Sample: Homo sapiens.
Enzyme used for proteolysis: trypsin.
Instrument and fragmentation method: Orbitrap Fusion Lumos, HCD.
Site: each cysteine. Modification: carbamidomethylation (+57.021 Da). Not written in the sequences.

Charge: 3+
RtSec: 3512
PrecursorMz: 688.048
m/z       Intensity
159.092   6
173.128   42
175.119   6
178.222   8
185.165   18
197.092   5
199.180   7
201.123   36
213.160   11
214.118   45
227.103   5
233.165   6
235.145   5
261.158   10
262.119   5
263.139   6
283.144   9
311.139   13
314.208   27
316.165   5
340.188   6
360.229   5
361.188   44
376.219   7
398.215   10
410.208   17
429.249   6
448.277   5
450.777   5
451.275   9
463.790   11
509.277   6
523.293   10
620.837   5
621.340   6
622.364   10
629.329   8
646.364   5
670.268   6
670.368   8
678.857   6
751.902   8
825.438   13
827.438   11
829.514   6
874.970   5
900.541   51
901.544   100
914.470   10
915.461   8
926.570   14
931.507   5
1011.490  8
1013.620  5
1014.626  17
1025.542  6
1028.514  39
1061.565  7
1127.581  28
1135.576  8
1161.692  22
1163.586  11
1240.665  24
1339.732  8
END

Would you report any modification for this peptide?
No modification to report.

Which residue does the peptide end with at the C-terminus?
Lysine, written K.

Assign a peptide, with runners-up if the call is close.
SLLVFYVLVNSSQTLHNK
Match confidence: firm

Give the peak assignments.
173.128 a2; 201.123 b2; 261.158 y2; 314.208 b3; 360.229 int LVF; 398.215 y3; 410.208 int VFY; 509.277 int VFYV; 523.293 int LVFY; 620.837 y11++; 621.340 y16+++; 670.368 y12++; 751.902 y13++; 825.438 y14++; 827.438 y7; 874.970 y15++; 914.470 y8; 931.507 y16++; 1011.490 y9-NH3; 1028.514 y9; 1127.581 y10; 1240.665 y11; 1339.732 y12